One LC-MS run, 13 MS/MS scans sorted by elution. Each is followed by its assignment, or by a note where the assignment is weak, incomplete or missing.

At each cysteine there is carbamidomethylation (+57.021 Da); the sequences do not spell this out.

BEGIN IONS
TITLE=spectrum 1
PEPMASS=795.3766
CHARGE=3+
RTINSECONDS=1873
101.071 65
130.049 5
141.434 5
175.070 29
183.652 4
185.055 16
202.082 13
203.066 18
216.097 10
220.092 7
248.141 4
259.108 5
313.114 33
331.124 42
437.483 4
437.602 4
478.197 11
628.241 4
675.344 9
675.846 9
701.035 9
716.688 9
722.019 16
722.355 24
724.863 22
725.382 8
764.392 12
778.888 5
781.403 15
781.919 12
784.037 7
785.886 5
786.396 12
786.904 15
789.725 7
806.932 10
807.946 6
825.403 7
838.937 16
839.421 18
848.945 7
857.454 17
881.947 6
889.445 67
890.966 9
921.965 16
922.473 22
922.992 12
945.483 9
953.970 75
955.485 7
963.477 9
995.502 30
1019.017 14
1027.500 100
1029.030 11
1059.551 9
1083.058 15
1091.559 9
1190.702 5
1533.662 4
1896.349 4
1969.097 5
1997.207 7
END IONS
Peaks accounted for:
y_10++: 675.34
y_11++: 724.86
y_12++: 781.40
y_13++: 838.94
y_14++: 889.45
y_15++: 953.97
y_16++: 1027.50
b_2+: 203.07
b_3+: 331.12
b_4+: 478.20
y_15-CH4SO++: 921.97
y_16-CH4SO++: 995.50
b_2-H2O+: 185.06
b_3-H2O+: 313.11
a_2+: 175.07
SQ internal: 216.10
immonium Q: 101.07
y_10++ M+1: 675.85
y_15-CH4SO++ M+1: 922.47
Plausible peptides:
- DSQFETDIVQRM[Oxidation]EQETQRK: 90%

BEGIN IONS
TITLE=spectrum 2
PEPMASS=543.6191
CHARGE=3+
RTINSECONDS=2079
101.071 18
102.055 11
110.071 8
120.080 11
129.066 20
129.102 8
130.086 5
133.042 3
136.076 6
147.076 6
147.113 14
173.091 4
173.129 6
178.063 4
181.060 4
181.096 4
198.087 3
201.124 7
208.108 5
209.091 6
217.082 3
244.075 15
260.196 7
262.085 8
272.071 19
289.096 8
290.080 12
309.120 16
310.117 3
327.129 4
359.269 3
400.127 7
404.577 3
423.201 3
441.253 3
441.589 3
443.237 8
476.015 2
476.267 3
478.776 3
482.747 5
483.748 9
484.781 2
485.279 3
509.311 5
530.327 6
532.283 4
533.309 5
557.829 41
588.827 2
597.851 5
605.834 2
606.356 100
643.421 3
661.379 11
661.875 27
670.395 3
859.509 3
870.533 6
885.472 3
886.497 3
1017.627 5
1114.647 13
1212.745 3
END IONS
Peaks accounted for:
y_1+: 147.11
y_2+: 260.20
y_3+: 359.27
y_7+: 870.53
y_8++: 509.31
y_9+: 1114.65
y_9++: 557.83
y_10++: 606.36
y_11++: 670.40
b_2+: 290.08
y_1-H2O+: 129.10
y_1-NH3+: 130.09
y_10-NH3++: 597.85
y_11-NH3++: 661.88
b_2-H2O+: 272.07
b_3-H2O+: 400.13
a_1+: 102.06
a_2+: 262.09
CQ internal: 289.10
immonium Q: 101.07
immonium H: 110.07
immonium F: 120.08
immonium C(cam): 133.04
Plausible peptides:
- ECQPPFAFRHVLK: 99%

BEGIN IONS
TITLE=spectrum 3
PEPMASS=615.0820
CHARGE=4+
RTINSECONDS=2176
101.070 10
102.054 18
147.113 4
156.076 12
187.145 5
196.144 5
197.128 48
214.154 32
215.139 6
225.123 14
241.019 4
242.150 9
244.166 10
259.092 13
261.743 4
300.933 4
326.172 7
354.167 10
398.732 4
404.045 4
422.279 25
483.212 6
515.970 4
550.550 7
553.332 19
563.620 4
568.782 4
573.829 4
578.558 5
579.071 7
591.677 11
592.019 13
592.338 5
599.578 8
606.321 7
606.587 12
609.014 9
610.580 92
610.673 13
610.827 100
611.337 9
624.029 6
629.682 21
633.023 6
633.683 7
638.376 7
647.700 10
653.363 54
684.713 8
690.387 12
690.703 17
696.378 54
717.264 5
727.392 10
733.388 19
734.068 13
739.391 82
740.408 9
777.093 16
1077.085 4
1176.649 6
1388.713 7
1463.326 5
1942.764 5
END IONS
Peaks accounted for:
y_1+: 147.11
y_7++: 422.28
y_14+++: 553.33
y_15+++: 591.68
y_16+++: 629.68
y_17+++: 653.36
y_18+++: 696.38
y_19+++: 739.39
y_20+++: 777.09
b_2+: 242.15
b_2-NH3+: 225.12
b_3-NH3+: 354.17
b_4-NH3+: 483.21
a_1+: 101.07
a_2+: 214.15
parent-H2O++++: 610.58
parent-NH3++++: 610.83
EE internal: 259.09
immonium E: 102.05
Plausible peptides:
- QLEEANDLLRTESDTAVRLRK: 90%

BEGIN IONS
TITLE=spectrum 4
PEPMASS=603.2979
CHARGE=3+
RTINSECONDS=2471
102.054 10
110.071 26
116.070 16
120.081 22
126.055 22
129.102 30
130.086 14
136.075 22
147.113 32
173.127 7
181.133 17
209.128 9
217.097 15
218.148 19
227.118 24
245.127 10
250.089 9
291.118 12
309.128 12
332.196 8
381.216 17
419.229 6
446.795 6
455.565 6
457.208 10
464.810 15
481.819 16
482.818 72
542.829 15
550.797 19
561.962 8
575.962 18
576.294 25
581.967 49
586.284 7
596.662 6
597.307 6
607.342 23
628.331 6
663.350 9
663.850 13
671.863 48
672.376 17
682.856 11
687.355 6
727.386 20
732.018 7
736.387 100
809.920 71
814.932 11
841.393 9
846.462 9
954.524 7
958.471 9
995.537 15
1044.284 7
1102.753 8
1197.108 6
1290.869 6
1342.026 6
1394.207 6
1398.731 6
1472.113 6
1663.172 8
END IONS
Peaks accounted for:
y_1+: 147.11
y_2+: 218.15
y_3+: 381.22
y_9++: 550.80
y_10++: 607.34
y_11++: 671.86
y_12++: 736.39
y_13++: 809.92
y_1-H2O+: 129.10
y_1-NH3+: 130.09
y_11-NH3++: 663.35
y_12-H2O++: 727.39
a_2+: 309.13
parent-CH4SO+++: 581.97
immonium E: 102.05
immonium H: 110.07
immonium F: 120.08
immonium Y: 136.08
y_11-NH3++ M+1: 663.85
Plausible peptides:
- [Acetyl]-M[Oxidation]FEELGQRLQHYAK: 99%

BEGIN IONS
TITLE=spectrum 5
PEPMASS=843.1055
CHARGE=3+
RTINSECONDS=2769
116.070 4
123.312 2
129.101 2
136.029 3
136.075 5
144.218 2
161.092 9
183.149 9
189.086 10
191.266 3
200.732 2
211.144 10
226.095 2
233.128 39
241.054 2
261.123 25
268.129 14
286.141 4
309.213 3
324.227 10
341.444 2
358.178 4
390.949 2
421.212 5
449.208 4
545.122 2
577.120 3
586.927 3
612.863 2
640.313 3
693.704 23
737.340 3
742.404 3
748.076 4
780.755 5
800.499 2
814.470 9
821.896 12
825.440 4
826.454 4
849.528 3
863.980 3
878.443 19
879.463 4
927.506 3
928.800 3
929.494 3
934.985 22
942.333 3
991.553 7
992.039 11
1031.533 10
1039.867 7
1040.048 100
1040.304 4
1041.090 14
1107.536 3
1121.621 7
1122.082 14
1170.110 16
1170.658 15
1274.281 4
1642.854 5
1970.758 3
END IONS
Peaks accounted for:
y_8+: 929.49
y_14++: 821.90
y_15++: 878.44
y_16++: 934.99
y_18++: 1040.05
y_20++: 1170.11
b_2+: 189.09
b_3+: 286.14
b_4+: 449.21
y_1-H2O+: 129.10
y_18-NH3++: 1031.53
b_3-H2O+: 268.13
a_2+: 161.09
PI-CO internal: 183.15
PI internal: 211.14
PY-CO internal: 233.13
PY internal: 261.12
PII internal: 324.23
PYP internal: 358.18
immonium Y: 136.08
Plausible peptides:
- TSPYPIILSFENHVDSPRQQAK: 90%

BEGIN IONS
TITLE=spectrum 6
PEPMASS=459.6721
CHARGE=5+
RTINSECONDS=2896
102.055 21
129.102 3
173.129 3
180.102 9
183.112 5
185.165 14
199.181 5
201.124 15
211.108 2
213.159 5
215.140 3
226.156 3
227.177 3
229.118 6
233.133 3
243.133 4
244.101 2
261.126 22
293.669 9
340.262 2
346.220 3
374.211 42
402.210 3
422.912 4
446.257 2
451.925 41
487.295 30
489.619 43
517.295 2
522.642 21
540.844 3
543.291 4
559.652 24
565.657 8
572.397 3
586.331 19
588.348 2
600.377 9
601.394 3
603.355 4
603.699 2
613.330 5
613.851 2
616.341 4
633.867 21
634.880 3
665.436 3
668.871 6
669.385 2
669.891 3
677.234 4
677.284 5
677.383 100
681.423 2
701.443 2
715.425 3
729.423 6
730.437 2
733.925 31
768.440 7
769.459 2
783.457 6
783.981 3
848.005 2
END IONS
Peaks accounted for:
y_5+: 586.33
y_5++: 293.67
y_11++: 633.87
y_11+++: 422.91
y_12++: 677.38
y_12+++: 451.93
y_13++: 733.93
y_13+++: 489.62
y_14++: 783.46
y_14+++: 522.64
y_15+++: 565.66
y_16+++: 603.36
b_2+: 261.13
b_3+: 374.21
b_4+: 487.30
b_5+: 600.38
b_6+: 729.42
y_1-H2O+: 129.10
y_12-NH3++: 668.87
a_2+: 233.13
a_3+: 346.22
IS-CO internal: 173.13
IS-H2O internal: 183.11
VI-CO internal: 185.17
LL-CO internal: 199.18
IS internal: 201.12
EV-H2O internal: 211.11
VI internal: 213.16
LE-CO internal: 215.14
PK internal: 226.16
LL internal: 227.18
EV internal: 229.12
LE internal: 243.13
LLL internal: 340.26
immonium E: 102.06
Plausible peptides:
- LM[Oxidation]LLLEVISGERLPKPERGK: 99%

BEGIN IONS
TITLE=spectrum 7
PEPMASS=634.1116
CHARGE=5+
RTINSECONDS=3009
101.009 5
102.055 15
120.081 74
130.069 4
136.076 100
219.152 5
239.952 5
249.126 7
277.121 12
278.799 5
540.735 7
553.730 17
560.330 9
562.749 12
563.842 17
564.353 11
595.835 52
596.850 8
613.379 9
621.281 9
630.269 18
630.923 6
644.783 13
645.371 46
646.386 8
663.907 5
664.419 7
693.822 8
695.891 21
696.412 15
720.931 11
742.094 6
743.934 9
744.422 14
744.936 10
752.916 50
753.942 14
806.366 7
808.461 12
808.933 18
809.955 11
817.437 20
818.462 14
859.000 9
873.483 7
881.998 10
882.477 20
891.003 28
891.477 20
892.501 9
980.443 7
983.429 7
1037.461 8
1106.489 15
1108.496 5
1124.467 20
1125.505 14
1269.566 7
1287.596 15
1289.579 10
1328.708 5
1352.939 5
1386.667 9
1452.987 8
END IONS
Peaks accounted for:
y_10++: 595.84
y_11++: 645.37
y_12++: 695.89
y_13++: 752.92
y_14++: 817.44
b_10+: 1124.47
y_2-NH3++: 130.07
y_14-NH3++: 808.93
b_10-H2O++: 553.73
immonium E: 102.06
immonium F: 120.08
immonium Y: 136.08
Plausible peptides:
- YNYHLDSSGSYVFENTVATVM[Oxidation]ALRREK: 60%

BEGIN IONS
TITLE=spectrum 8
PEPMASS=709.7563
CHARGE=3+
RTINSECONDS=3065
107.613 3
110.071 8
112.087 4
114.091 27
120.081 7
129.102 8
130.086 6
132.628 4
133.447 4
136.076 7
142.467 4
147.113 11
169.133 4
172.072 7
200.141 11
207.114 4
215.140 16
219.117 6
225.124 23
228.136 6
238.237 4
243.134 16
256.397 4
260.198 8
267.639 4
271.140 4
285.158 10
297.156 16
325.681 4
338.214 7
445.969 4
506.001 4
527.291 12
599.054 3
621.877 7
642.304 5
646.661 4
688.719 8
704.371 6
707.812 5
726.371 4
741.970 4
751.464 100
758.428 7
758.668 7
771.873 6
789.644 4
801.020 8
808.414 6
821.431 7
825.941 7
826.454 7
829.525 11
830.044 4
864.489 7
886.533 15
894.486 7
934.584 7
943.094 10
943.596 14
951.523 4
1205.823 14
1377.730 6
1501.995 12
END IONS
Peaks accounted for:
y_1+: 147.11
y_2+: 260.20
y_14++: 751.46
y_16++: 829.53
y_17++: 886.53
b_2+: 243.13
b_5+: 527.29
y_1-H2O+: 129.10
y_1-NH3+: 130.09
b_2-H2O+: 225.12
b_3-H2O+: 338.21
a_1+: 114.09
a_2+: 215.14
NG internal: 172.07
LN-CO internal: 200.14
LN internal: 228.14
NGV internal: 271.14
LNG internal: 285.16
PAQ internal: 297.16
immonium R-NH3: 112.09
Plausible peptides:
- [Acetyl]-VTLNGVPAQPLGPRAQLLLK: 90%

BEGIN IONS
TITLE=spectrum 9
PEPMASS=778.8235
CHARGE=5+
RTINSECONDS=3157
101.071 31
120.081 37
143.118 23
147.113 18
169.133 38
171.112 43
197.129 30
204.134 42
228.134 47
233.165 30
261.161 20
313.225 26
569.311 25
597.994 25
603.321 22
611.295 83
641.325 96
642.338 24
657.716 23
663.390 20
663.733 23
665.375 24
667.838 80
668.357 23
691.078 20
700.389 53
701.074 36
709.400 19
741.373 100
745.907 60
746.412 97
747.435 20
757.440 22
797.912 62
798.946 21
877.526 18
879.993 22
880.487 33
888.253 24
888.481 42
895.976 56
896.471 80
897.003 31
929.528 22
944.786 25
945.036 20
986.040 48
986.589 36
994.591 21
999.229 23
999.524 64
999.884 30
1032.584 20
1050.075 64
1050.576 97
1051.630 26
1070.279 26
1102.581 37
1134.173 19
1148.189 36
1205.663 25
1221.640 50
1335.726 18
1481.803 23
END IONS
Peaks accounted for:
y_1+: 147.11
y_2+: 204.13
y_7+: 641.33
y_13++: 611.30
y_14++: 667.84
y_15++: 741.37
y_16++: 797.91
y_18++: 895.98
b_2+: 171.11
b_3+: 228.13
b_15++: 798.95
b_18++: 986.04
b_19++: 1050.08
b_19+++: 700.39
a_2+: 143.12
immonium Q: 101.07
immonium F: 120.08
y_18++ M+1: 896.47
b_19++ M+1: 1050.58
Plausible peptides:
- LGGINNILVPHQRPSVFQQPVIFLGADVTHPPAGDGK at M+1: 90%

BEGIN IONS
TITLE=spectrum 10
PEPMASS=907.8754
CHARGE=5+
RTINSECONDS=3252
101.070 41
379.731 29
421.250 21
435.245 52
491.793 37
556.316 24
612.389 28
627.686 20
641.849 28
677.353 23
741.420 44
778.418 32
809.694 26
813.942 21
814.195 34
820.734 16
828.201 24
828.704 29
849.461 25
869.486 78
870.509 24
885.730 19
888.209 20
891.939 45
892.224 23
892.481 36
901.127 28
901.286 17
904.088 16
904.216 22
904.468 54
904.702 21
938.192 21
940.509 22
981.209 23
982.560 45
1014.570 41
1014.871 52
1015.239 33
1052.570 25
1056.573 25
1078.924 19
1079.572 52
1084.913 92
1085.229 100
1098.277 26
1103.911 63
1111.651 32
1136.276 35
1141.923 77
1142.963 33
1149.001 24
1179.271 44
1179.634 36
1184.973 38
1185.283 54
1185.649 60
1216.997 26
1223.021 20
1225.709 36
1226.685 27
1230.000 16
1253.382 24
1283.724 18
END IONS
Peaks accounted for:
y_6+: 677.35
y_25+++: 938.19
y_28+++: 1052.57
y_29+++: 1084.91
y_30+++: 1103.91
y_31+++: 1141.92
b_5+: 612.39
b_6+: 741.42
b_7+: 869.49
b_7++: 435.25
b_8+: 982.56
b_8++: 491.79
b_9++: 556.32
b_11++: 641.85
b_23+++: 892.48
b_19-H2O++: 1079.57
parent-H2O^5: 904.09
immonium Q: 101.07
Plausible peptides:
- IRTLQEQLENGPNTQLARLQQENSILRDALNQATSQVESK at M+1: 15%
- IRTLQEQLEN[Deamidated]GPNTQLARLQQENSILRDALNQATSQVESK: 15%
- IRTLQEQLENGPNTQLARLQQENSILRDALN[Deamidated]QATSQVESK: 10%
- IRTLQEQLENGPN[Deamidated]TQLARLQQENSILRDALNQATSQVESK: 10%

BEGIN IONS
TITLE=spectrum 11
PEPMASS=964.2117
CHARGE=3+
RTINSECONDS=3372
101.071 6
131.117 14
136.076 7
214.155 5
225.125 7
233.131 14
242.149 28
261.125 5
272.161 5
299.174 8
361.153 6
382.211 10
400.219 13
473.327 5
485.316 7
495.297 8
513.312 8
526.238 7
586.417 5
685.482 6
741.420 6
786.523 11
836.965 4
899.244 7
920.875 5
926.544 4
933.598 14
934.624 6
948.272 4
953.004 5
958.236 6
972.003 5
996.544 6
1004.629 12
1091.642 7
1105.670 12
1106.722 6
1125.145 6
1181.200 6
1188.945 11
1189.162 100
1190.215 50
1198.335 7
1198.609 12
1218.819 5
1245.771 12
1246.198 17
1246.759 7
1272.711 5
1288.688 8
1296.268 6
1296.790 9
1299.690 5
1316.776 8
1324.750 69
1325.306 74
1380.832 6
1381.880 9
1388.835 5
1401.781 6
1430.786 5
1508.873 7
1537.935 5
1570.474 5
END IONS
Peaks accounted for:
y_4+: 473.33
y_5+: 586.42
y_6+: 685.48
y_7+: 786.52
y_8+: 933.60
y_9+: 1004.63
y_10+: 1105.67
y_21++: 1189.16
y_24++: 1324.75
b_2+: 242.15
b_3+: 299.17
b_4+: 400.22
b_5+: 513.31
b_2-NH3+: 225.13
b_4-H2O+: 382.21
b_5-H2O+: 495.30
a_2+: 214.16
GTL internal: 272.16
immonium Q: 101.07
immonium Y: 136.08
Plausible peptides:
- LQGTLPVEARENSLYLTAFTVIGIRK at M+1: 90%

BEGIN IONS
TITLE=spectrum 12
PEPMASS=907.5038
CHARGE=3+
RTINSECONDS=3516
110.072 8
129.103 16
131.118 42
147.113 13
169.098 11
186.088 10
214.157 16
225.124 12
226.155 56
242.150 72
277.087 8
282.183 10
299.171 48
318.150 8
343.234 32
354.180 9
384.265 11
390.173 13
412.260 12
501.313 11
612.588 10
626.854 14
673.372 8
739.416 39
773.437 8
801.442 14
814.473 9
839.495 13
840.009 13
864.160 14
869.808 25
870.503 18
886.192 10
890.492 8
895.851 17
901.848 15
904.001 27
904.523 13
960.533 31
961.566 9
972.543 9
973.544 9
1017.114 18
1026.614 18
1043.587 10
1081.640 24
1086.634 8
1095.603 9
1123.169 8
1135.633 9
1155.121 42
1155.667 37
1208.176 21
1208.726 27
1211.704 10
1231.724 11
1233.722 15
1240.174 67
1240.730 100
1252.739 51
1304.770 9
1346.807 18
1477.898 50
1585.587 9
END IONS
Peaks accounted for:
y_1+: 147.11
y_3+: 343.23
y_12++: 626.85
y_14++: 739.42
y_17++: 904.00
y_18++: 960.53
y_21++: 1155.12
y_23++: 1240.17
y_24+++: 869.81
b_2+: 242.15
b_3+: 299.17
b_4+: 412.26
y_1-H2O+: 129.10
y_23-CH4SO++: 1208.18
b_2-NH3+: 225.12
a_2+: 214.16
GIM[Oxidation] internal: 318.15
Plausible peptides:
- LQGIM[Oxidation]ELIESIPKPEPVTEVSAPVK: 90%

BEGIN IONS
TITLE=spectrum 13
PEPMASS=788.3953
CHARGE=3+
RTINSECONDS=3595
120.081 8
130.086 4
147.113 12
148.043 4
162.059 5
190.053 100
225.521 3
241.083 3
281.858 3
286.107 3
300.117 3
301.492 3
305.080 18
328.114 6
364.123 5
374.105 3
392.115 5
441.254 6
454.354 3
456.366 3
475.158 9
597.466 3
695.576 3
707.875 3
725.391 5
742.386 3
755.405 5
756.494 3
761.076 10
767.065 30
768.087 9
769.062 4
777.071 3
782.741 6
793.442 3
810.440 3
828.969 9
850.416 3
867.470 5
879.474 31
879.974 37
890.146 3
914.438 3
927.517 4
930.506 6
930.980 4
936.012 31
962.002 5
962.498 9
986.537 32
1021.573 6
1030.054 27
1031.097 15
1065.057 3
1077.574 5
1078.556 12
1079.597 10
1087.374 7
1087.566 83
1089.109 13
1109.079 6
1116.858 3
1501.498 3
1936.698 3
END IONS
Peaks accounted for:
y_1+: 147.11
y_3+: 441.25
y_14++: 879.47
y_15++: 936.01
y_16++: 986.54
y_17++: 1030.05
y_18++: 1087.57
b_1+: 190.05
b_2+: 305.08
b_3+: 392.12
y_1-NH3+: 130.09
y_18-H2O++: 1078.56
b_2-CH4SO+: 241.08
b_3-CH4SO+: 328.11
b_3-H2O+: 374.11
a_1+: 162.06
parent-CH4SO+++: 767.07
immonium F: 120.08
y_14++ M+1: 879.97
Plausible peptides:
- [Acetyl]-M[Oxidation]DSTLTASEIRQRFIDFFK: 90%

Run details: Derived from Homo sapiens. The proteins had been digested by trypsin. MS2 fragmentation method: HCD.